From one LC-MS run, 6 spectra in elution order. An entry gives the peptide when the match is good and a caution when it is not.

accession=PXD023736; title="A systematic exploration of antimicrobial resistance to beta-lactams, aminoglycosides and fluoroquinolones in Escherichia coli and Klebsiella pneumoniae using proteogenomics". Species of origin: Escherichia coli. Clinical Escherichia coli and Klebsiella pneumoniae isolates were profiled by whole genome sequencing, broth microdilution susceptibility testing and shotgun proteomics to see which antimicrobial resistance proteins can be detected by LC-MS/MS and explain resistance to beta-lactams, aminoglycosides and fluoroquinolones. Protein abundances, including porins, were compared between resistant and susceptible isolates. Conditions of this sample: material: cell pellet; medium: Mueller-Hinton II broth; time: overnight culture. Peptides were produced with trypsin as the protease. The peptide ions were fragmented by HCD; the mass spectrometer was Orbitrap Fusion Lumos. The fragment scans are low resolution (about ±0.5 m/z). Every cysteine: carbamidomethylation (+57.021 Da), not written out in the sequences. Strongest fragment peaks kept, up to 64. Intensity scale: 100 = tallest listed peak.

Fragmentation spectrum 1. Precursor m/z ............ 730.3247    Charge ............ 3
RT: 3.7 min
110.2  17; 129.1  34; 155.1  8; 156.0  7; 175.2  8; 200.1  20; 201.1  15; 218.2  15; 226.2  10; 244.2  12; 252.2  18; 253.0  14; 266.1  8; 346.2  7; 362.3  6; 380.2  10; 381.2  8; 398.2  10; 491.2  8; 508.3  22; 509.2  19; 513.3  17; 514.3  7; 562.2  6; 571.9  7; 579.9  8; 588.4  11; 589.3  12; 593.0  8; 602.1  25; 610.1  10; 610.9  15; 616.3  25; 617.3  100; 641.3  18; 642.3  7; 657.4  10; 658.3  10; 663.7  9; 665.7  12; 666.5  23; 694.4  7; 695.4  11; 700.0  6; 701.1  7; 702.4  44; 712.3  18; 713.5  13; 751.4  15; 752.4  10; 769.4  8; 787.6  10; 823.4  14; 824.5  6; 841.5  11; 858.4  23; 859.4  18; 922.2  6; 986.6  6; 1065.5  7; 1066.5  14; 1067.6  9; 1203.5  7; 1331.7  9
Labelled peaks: y8 = 858.4 | b11^2 = 666.5 | y2-H2O = 200.1 | y2 = 218.2 | b9 = 1066.5 | b5-NH3 = 589.3 | b5-H2O = 588.4 | b11-H2O^2 = 657.4 | b9+i = 1067.6 | b4-H2O = 491.2 | b10 = 1203.5 | y3 = 346.2 | y10^2 = 562.2
Plausible peptides:
* HN(+0.98)QQPTETEHQPGNEDKQA: 40%
* HNQQ(+0.98)PTETEHQPGNEDKQA: 35%
* HNQ(+0.98)QPTETEHQPGNEDKQA: 10%
Localization is not certain.

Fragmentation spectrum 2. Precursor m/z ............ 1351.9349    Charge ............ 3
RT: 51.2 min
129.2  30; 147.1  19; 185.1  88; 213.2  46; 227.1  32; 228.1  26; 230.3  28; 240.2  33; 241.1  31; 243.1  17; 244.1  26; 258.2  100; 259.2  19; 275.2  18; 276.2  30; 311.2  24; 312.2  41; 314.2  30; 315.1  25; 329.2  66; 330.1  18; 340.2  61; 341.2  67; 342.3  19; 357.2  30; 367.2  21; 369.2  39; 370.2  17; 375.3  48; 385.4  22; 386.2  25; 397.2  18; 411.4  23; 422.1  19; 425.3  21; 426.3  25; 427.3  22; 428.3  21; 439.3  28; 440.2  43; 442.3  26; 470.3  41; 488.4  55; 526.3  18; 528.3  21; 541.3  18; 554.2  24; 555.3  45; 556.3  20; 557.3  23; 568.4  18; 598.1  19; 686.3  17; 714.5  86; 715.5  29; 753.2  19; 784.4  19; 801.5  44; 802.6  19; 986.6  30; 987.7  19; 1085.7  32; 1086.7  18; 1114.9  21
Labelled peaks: a2 = 185.1 | y6 = 714.5 | b3 = 341.2 | y4 = 488.4 | y3 = 375.3 | b2 = 213.2 | y7 = 801.5 | b4 = 470.3 | y10 = 1085.7 | y1-H2O = 129.2 | y9 = 986.6 | y2 = 276.2 | y6+i = 715.5 | a4 = 442.3 | y21^2 = 1114.9 | y1 = 147.1 | y9+i = 987.7 | y7+i = 802.6 | b8 = 784.4 | y10+i = 1086.7 | b5 = 541.3
Plausible peptides:
* LVQEAGADMIECNFSCPQMTSHAMGSDVGQSPELVEK via the M+1 peak: 85%

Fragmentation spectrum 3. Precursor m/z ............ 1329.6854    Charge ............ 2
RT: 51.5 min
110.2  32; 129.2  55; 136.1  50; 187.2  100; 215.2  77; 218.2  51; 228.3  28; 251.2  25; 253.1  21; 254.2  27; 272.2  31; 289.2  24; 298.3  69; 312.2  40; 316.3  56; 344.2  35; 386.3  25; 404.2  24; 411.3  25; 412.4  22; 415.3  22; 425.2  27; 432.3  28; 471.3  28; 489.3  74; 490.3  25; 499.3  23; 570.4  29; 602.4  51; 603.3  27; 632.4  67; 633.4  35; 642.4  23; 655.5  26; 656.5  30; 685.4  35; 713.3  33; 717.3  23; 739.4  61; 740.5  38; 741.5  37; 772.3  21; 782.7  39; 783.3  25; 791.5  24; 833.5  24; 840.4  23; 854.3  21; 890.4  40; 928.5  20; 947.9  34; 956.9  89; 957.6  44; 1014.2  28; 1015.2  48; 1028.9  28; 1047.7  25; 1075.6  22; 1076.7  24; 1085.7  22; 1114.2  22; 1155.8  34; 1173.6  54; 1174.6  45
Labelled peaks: y6 = 632.4 | y1-H2O = 129.2 | y2 = 218.2 | y10 = 890.4 | b7 = 685.4 | y6+i = 633.4 | b6 = 570.4 | a5 = 471.3 | b21^2 = 1014.2 | b10 = 1047.7 | b4 = 386.3 | y3 = 289.2 | y4 = 404.2 | y9 = 833.5 | b5 = 499.3 | b8 = 772.3
Plausible peptides:
* KGAELAN(+0.98)SFKPDVIIALGGGSPMDAAK: 90%

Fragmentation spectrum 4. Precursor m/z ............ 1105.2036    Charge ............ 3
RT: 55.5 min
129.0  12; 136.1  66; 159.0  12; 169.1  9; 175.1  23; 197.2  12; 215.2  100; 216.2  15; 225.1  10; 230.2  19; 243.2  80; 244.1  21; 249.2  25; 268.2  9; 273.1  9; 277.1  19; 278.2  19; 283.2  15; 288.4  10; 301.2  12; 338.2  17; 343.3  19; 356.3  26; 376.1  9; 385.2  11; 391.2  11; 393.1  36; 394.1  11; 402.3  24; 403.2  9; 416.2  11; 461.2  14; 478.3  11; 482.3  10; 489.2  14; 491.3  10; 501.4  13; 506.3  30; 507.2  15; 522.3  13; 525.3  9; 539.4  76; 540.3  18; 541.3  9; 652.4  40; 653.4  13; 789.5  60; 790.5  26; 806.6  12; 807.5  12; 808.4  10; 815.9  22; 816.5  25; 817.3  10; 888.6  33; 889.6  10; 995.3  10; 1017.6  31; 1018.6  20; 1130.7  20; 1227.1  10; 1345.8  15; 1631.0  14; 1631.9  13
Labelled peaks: a2 = 215.2 | b2 = 243.2 | y4 = 539.4 | imm. Y = 136.1 | y6 = 789.5 | y5 = 652.4 | y7 = 888.6 | y8 = 1017.6 | y6+i = 790.5 | b3 = 356.3 | y3 = 402.3 | y1 = 175.1 | y14^2 = 815.9 | y9 = 1130.7 | y8+i = 1018.6 | y4+i = 540.3 | b3-H2O = 338.2 | y11 = 1345.8 | y14 = 1631.0 | y5+i = 653.4 | y4-NH3 = 522.3 | b4-H2O = 501.4 | y14+i = 1631.9 | imm. W = 159.0 | y3-NH3 = 385.2 | y7+i = 889.6 | a4 = 491.3 | b2-H2O = 225.1 | y2 = 288.4 | y17^2 = 995.3
Plausible peptides:
* EILYNDIYNWDNEPSTNTLEVHIHNLR via the M+1 peak: 55%
* EILYNDIYNWDN(+0.98)EPSTNTLEVHIHNLR: 15%
* EILYNDIYN(+0.98)WDNEPSTNTLEVHIHNLR: 10%

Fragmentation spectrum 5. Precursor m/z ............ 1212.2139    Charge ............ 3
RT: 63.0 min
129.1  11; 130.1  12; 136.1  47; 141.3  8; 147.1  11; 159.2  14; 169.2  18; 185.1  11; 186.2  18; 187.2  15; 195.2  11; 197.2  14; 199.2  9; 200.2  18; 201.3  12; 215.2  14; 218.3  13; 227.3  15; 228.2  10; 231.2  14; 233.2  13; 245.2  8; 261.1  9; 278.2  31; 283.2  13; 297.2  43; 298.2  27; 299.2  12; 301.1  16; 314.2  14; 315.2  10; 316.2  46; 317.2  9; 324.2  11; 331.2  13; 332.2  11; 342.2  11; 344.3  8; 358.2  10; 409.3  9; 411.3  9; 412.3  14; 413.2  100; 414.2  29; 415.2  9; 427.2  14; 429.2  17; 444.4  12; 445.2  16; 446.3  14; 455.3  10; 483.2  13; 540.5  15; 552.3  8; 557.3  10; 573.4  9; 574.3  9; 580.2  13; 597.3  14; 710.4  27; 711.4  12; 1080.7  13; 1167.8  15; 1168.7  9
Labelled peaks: imm. Y = 136.1 | b2 = 278.2 | y6 = 710.4 | y2-H2O = 200.2 | b4-NH3 = 429.2 | y10 = 1167.8 | imm. W = 159.2 | y3 = 331.2 | y2 = 218.3 | y9 = 1080.7 | y6+i = 711.4 | y4 = 444.4 | y1 = 147.1 | b5-NH3 = 557.3 | b3-NH3 = 358.2 | b5 = 574.3 | y5 = 573.4 | y10+i = 1168.7 | b2-NH3 = 261.1
Plausible peptides:
* YNPAQWN(+0.98)IYAAQASDGDNWADDSPLCHEILAK: 50%
* YNPAQWNIYAAQASDGDNWADDSPLCHEILAK via the M+1 peak: 15%
* YNPAQWNIYAAQASDGDN(+0.98)WADDSPLCHEILAK: 15%
* YNPAQWNIYAAQ(+0.98)ASDGDNWADDSPLCHEILAK: 5%
The extra dalton could be deamidation or an isotope peak.

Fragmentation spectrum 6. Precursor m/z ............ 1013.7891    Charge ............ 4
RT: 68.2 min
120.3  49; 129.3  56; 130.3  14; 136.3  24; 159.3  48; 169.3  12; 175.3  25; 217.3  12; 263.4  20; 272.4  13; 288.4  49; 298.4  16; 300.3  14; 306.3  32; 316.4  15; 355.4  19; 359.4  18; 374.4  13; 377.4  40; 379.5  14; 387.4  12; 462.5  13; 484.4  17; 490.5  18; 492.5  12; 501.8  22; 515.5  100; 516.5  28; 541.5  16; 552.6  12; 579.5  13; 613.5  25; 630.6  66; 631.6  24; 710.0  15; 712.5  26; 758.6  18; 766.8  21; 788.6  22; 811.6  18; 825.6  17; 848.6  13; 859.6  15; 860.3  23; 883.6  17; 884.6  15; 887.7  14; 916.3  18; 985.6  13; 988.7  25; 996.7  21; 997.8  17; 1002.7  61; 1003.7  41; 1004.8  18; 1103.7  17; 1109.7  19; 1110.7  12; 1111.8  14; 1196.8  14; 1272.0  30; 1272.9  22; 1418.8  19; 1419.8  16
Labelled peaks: y5 = 515.5 | y6 = 630.6 | y9 = 1002.7 | imm. F = 120.3 | y2 = 288.4 | y9+i = 1003.7 | b4 = 377.4 | b3 = 306.3 | y23^2 = 1272.0 | y5+i = 516.5 | y6-NH3 = 613.5 | y1 = 175.3 | b19-H2O^2 = 988.7 | y6+i = 631.6 | b10 = 996.7 | y14^2 = 766.8 | b11 = 1109.7 | y16^2 = 916.3 | b5 = 490.5 | y3 = 359.4 | y7 = 758.6 | y10 = 1103.7 | b9 = 883.6 | y8-H2O = 887.7 | b12 = 1196.8 | b21^2 = 1111.8 | y23^3 = 848.6 | y10^2 = 552.6 | b11+i = 1110.7
Plausible peptides:
* ASFALQGAHLLSWKPAGEEEVLWLSNNTPFKN(+0.98)GVAIR: 85%